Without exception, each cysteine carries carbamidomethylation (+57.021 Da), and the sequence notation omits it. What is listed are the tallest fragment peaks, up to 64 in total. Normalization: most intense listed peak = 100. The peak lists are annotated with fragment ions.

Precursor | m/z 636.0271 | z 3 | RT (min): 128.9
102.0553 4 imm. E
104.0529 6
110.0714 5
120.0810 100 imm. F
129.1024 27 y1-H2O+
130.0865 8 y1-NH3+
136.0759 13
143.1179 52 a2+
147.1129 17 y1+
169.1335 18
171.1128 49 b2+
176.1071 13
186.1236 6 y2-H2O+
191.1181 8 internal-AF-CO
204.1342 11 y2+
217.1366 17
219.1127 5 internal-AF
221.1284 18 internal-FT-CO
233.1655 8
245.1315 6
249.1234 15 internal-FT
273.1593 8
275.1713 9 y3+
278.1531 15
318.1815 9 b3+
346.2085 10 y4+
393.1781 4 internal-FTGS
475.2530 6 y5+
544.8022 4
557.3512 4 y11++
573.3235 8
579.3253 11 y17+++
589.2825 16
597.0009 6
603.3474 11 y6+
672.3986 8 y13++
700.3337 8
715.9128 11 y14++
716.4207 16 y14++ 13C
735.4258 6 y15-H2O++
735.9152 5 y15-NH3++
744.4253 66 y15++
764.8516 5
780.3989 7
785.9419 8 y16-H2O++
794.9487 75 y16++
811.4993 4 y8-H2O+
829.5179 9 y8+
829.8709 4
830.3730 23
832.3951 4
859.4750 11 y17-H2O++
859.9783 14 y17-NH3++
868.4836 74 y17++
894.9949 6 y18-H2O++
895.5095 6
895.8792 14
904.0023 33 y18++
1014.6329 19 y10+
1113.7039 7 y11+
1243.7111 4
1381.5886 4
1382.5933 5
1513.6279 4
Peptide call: VAFTGSTEVGKLIKEAAGK (confidence 0.99)
Modified residues: none; Molecular formula: C85H144N22O27; Monoisotopic mass: 1905.0571 Da; Precursor mass error: +1.2 ppm; Share of listed intensity explained: 77%; Taxon: Homo sapiens

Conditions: The sample was taken from Homo sapiens. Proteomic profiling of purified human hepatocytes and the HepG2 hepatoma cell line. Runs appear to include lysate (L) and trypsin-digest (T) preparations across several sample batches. Recorded for this sample: method: Q Exactive, LC-MS/MS. Proteins were subjected to digestion with trypsin. Ions fragmented via HCD.